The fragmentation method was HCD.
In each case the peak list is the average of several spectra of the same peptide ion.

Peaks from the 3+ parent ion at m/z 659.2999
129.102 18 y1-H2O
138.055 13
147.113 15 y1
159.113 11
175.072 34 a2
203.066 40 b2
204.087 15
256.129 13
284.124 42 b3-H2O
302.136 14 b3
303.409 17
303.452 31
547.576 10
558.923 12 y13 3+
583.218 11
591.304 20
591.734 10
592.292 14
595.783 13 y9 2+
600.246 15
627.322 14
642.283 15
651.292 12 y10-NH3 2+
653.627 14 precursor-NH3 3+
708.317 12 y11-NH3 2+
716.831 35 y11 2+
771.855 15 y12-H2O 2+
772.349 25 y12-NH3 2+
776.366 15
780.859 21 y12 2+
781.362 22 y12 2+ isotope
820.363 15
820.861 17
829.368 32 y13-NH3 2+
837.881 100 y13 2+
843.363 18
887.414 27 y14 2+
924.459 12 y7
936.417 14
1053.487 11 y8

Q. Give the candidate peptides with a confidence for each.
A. DSVNQNQHESERNYQK
Assignment confidence: firm